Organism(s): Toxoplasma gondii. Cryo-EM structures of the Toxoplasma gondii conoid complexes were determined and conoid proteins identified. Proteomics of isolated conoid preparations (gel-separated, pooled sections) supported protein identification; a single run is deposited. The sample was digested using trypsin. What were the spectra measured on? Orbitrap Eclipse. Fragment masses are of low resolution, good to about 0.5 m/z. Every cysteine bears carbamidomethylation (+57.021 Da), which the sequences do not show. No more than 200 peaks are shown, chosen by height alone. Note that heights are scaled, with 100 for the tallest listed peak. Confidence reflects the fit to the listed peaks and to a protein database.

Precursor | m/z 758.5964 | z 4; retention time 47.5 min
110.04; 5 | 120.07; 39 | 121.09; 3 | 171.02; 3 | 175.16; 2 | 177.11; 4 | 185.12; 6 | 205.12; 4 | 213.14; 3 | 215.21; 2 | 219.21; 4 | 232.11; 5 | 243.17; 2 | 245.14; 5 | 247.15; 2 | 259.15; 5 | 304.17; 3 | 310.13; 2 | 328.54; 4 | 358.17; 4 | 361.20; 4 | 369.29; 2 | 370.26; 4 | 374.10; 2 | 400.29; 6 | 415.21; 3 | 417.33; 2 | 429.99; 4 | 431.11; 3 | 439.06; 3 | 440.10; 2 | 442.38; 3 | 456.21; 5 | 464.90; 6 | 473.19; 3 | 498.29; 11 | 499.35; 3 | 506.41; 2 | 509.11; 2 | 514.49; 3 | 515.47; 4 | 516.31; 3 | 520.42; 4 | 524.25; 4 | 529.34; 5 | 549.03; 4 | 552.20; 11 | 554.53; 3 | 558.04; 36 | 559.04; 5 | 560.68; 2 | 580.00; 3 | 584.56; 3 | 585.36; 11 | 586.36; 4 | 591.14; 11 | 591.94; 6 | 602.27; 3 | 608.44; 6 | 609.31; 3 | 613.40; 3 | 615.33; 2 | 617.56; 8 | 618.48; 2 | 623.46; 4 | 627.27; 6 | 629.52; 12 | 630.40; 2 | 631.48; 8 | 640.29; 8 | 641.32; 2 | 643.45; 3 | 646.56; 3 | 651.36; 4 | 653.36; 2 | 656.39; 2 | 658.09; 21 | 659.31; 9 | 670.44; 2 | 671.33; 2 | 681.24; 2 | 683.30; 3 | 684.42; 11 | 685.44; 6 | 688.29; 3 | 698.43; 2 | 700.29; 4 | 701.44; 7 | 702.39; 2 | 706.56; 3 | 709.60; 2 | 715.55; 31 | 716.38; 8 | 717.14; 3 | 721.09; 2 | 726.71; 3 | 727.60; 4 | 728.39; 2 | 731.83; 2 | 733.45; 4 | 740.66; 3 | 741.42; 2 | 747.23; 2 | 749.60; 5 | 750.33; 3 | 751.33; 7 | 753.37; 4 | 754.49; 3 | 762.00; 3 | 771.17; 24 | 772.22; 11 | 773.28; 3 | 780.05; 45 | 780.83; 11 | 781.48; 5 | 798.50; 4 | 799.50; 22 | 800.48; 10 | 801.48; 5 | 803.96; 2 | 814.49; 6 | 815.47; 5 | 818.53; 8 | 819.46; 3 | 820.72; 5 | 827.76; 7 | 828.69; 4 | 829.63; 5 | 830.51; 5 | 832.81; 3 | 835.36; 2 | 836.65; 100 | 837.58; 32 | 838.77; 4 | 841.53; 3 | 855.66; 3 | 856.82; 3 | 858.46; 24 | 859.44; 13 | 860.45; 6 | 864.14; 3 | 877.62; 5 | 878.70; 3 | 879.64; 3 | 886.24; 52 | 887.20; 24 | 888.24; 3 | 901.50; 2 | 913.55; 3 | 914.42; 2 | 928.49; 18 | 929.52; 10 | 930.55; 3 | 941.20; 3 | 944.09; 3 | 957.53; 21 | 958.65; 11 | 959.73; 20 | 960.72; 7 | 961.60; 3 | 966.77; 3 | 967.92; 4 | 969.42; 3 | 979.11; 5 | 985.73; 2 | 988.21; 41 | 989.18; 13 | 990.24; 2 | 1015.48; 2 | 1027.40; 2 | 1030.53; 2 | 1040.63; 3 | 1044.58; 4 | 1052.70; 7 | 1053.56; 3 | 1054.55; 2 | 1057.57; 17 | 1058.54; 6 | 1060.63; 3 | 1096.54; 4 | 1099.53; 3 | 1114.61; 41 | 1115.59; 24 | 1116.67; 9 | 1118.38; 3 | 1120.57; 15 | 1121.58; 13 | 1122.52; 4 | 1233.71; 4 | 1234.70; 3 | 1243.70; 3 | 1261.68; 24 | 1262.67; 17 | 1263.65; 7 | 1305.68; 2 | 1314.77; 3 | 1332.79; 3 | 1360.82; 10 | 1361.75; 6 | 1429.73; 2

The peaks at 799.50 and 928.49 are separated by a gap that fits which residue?
Here the gap is 128.99, a match for glutamate (E) with its residue mass of 129.04.

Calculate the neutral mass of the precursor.
Mass (neutral) 3030.356 Da, computed as (m/z − 1.00728) × 4.

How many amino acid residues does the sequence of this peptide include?
Its length is 27 residues.

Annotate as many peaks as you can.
{"836.65": "y15++", "886.24": "y16++", "780.05": "y14++", "988.21": "y18++", "1114.61": "b10", "120.07": "immonium F", "558.04": "b10++ or y15+++", "715.55": "y13++", "1115.59": "b10 isotope", "1261.68": "b11", "858.46": "y8", "799.50": "b7", "957.53": "y9", "658.09": "y12++", "959.73": "y17++", "928.49": "b8", "1262.67": "b11 isotope", "1057.57": "b9", "1120.57": "y10", "1121.58": "y10 isotope", "629.52": "y11++", "684.42": "b6", "591.14": "y16+++", "958.65": "y9 isotope", "585.36": "b5", "498.29": "y4", "929.52": "b8 isotope", "800.48": "b7 isotope", "1360.82": "b12", "631.48": "b11++", "640.29": "y17+++", "1058.54": "b9 isotope", "685.44": "b6 isotope", "627.27": "y5", "1361.75": "b12 isotope", "361.20": "y3", "586.36": "b5 isotope", "499.35": "y4 isotope", "175.16": "y1", "1429.73": "y13"}

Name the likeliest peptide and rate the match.
VAREEVDEEGFVIEDGHYVSGSEHEGR (99%)

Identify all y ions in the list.
y1, y3, y4, y5, y8, y9, y10, y11, y12, y13, y14, y15, y16, y17 and y18.

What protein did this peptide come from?
Transmembrane protein (TGME49_311230, A0A125YPQ0), residues 3959 to 3985.

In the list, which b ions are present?
b5, b6, b7, b8, b9, b10, b11 and b12.

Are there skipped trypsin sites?
Yes, 1: after R3.